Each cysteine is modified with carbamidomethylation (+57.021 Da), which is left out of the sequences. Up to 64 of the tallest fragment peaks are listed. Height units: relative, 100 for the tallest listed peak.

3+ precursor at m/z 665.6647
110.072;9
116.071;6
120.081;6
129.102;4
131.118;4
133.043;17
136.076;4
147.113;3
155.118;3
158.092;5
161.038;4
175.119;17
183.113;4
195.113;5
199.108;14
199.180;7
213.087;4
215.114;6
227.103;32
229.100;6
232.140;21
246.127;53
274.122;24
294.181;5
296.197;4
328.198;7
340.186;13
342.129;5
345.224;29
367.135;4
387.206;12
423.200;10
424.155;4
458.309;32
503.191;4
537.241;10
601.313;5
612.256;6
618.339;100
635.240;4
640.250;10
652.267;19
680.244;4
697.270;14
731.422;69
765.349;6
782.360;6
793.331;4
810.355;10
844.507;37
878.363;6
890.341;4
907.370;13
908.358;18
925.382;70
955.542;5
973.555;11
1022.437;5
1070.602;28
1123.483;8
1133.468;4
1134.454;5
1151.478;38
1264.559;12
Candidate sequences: {"CIDNHGLDPELLCILGR": 0.99}
Modifications: only the fixed ones; Chemical formula: C84H139N25O27S2; Calculated mass: 1993.9714 Da; Precursor mass error: +0.5 ppm; Intensity explained: 88%; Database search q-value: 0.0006; Measured neutral mass: 1993.972 Da
Annotation: imm. H = 110.07, a1 = 133.04, y1-NH3 = 158.09, y1 = 175.12, int PE-CO = 199.11, int DP = 213.09, y2-NH3 = 215.11, int PE = 227.10, y2 = 232.14, a2 = 246.13, b2 = 274.12, y3-NH3 = 328.20, int PEL = 340.19, int DPE = 342.13, y3 = 345.22, int DNH = 367.14, int LLC = 387.21, int HGLD = 423.20, int DNHG = 424.16, y4 = 458.31, b4 = 503.19, y5-NH3 = 601.31, a5 = 612.26, y5 = 618.34, b5 = 640.25, b6-NH3 = 680.24, b6 = 697.27, y6 = 731.42, a7 = 782.36, b7-NH3 = 793.33, b7 = 810.36, y7 = 844.51, b8-H2O = 907.37, b8-NH3 = 908.36, b8 = 925.38, y8-H2O = 955.54, y8 = 973.56, b9 = 1022.44, y9 = 1070.60, a10 = 1123.48, b10-H2O = 1133.47, b10-NH3 = 1134.45, b10 = 1151.48, b11 = 1264.56

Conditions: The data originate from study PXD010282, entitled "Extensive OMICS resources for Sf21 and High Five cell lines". Species in the dataset: Spodoptera frugiperda and Trichoplusia ni. Recorded for this sample: strain: Sf21; material: cells; extract: tryptic peptides, high pH reversed-phase prefractionated; method: MaxQuant Andromeda peak list, HCD FTMS. Protease used: trypsin. Multiply charged fragments may be listed at their singly charged m/z, since the data were charge-deconvoluted.